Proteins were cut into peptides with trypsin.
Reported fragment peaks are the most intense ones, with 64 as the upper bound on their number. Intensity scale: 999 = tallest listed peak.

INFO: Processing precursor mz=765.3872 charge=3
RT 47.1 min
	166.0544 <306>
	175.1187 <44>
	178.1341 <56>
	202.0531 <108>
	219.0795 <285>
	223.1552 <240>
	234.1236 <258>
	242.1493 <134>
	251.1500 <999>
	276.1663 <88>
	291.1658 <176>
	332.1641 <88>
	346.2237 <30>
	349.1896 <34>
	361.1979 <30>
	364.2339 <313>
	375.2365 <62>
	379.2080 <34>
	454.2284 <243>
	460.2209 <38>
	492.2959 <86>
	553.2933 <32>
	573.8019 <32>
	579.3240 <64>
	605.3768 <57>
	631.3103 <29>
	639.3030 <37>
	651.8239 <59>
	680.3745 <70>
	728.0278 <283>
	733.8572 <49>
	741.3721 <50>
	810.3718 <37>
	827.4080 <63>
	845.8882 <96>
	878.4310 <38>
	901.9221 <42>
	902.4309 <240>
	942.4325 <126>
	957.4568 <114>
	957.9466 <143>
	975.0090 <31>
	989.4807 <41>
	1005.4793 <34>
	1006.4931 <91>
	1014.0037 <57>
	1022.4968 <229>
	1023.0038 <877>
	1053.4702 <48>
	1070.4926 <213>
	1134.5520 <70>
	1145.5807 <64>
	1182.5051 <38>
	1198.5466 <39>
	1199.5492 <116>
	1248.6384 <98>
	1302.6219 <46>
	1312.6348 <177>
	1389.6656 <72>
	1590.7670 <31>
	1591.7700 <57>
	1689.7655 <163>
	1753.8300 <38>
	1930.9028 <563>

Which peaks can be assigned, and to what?
- 291.1658: y3 +GSK
- 454.2284: y4 +Y
- 553.2933: y5 +V
- 741.3721: y7 +TS
- 989.4807: y9 +FT
- 1145.5807: y10 +R
- 1389.6656: y12 +ED
- 1689.7655: y15 +AND
- 901.9221: y16(2+) +L
- 1930.9028: y17 +Q
- 1022.4968: y18(2+) +L
- 251.1500: b2 +IH
- 364.2339: b3 +L
- 492.2959: b4 +Q
- 605.3768: b5 +L
- 957.4568: y17-NH3(2+)
- 1014.0037: y18-NH3(2+)
- 346.2237: b3-H2O
- 223.1552: a2
- 242.1493: int(LQ)
- 379.2080: int(HLQ)

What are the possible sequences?
* IHLQLANDEDRFTTSVYGSK (confidence 99%)

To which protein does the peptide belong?
Glutamate decarboxylase (SMACR_12755, A0A8S8ZNC3), residues 28 to 47.

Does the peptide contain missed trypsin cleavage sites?
Number missed: 1, directly after R11.

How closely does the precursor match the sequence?
Calculated m/z 765.3852 implies an error of +2.6 ppm.

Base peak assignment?
Peak at m/z 251.1500, assigned b2: the first 2 residues (IH), charge 1+.